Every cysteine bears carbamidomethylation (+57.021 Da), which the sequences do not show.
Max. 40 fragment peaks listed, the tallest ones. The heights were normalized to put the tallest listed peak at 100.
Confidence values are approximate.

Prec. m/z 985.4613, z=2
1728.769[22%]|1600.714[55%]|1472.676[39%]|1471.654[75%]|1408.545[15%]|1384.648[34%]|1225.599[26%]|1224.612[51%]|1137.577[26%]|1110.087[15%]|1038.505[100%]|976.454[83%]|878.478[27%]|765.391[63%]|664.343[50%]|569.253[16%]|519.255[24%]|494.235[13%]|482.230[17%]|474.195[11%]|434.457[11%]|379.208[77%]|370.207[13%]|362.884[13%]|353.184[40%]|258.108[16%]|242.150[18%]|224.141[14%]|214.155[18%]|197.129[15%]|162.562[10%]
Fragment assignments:
379.208: y3
494.235: y4
664.343: y6
765.391: y7
878.478: y8
1038.505: y9
1137.577: y10
1224.612: y11
1384.648: y12
1471.654: y13
1600.714: y14
1728.769: y15
242.150: b2
370.207: b3
224.141: b2-H2O
353.184: b3-NH3
482.230: b4-NH3
569.253: b5-NH3
214.155: a2
976.454: precursor-H2O++
258.108: QE internal
Potential peptides:
1. QLQESCSVCLTGLDGFR (prob. 0.99)
Monoisotopic mass: 1968.9033 Da; Error: +2.4 ppm; Explained intensity: 82%; Bonds covered: 12 of 16; Protein: EMILIN-1 (Emilin1, Q99K41); Protein's organism: Mus musculus; Measured neutral mass: 1968.908 Da

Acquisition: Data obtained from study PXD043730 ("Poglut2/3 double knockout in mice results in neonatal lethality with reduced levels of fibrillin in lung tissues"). The sample material stems from Mus musculus. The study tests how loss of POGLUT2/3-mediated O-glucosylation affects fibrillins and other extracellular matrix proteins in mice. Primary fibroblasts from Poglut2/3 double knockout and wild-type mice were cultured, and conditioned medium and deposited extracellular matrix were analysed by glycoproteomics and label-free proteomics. Digest: trypsin. Which instrument and fragmentation? Q Exactive and HCD.